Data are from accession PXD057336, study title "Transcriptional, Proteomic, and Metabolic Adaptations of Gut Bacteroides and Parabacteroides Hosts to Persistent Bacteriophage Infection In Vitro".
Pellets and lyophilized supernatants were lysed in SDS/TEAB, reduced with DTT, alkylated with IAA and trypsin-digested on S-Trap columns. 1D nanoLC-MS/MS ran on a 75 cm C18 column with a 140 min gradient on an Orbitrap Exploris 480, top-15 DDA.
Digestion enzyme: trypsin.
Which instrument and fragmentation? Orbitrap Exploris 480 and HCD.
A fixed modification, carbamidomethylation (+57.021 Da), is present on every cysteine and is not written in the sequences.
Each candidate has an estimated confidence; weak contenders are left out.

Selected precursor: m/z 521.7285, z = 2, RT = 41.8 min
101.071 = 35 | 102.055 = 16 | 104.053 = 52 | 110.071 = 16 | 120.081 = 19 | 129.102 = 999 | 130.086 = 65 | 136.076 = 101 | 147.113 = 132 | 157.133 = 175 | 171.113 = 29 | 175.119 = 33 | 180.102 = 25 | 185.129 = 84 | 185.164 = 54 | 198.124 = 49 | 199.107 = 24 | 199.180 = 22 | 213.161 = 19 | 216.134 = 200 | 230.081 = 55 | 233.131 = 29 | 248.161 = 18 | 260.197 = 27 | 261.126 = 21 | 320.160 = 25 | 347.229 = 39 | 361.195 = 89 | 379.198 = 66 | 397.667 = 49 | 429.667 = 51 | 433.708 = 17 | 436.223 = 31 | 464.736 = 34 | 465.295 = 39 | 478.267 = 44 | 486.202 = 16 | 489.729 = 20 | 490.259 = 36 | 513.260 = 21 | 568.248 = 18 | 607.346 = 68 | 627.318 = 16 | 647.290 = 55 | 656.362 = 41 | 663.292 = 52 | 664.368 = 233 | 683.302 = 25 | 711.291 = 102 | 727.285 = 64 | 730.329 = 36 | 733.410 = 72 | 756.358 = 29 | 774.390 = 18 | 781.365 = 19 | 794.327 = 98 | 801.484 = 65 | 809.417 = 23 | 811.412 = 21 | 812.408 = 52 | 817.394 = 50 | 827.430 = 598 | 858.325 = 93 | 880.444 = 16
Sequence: ALM[Oxidation]GSNM[Oxidation]MR
Certainty: possible
Could also be: ALM[Oxidation]GSNMM[Oxidation]R - unlikely; ALMGSNM[Oxidation]M[Oxidation]R - unlikely
Fragment matches (top candidate):
  175.119 y1+
  711.291 y6+
  858.325 y7+
  429.667 y7++
  185.129 b2+
  647.290 y6-CH4SO+
  794.327 y7-CH4SO+
  397.667 y7-CH4SO++
  157.133 a2+
  489.729 prec-CH4SO++
  104.053 imm M
Probable second peptide in the scan: SKYGPYSLK [z=2] - y1+ 147.113, b2+ 216.134, y2+ 260.197, y3+ 347.229, b3+ 379.198, y5+ 607.346, y6+ 664.368, y7+ 827.430